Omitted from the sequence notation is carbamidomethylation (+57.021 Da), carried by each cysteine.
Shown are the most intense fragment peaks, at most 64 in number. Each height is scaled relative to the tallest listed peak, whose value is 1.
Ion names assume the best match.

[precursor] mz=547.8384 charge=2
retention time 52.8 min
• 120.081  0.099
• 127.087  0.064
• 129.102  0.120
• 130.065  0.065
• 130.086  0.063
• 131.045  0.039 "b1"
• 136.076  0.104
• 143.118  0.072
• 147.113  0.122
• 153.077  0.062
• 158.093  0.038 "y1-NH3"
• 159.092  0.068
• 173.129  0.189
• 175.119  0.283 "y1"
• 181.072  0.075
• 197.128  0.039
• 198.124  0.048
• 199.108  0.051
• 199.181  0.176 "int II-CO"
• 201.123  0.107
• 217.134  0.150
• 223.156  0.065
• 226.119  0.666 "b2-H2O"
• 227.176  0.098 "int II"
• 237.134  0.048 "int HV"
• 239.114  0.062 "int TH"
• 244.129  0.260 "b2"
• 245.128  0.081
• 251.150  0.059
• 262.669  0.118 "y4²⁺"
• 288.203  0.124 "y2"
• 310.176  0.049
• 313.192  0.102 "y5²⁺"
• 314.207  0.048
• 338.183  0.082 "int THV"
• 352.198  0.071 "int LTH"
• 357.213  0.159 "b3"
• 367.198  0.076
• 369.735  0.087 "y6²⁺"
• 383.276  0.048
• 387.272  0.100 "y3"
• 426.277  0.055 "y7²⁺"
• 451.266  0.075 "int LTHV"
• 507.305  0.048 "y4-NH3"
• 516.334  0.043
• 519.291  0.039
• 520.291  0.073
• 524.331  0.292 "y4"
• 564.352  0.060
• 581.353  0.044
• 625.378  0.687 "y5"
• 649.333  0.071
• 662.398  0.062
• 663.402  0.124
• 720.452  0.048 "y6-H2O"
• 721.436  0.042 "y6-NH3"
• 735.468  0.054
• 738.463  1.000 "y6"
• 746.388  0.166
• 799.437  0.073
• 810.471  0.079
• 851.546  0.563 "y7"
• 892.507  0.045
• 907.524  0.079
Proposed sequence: [+43.0058]-SIILTHVIR - confident, 99%
PTMs: carbamylation on the N-terminus
Elemental formula: C49H87N15O13
Mass error: +1.3 ppm
Intensity explained: 64%
Species: Homo sapiens

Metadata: The sample was sourced from Homo sapiens. Sample conditions: clinical group: histologically normal; time: adult; material: monocytes; extract: basic reversed-phase peptide fractionation; method: basic reversed-phase fractionation, LTQ Orbitrap Elite; fraction: 05. Peptides were generated by digestion with trypsin. The data were collected using HCD fragmentation.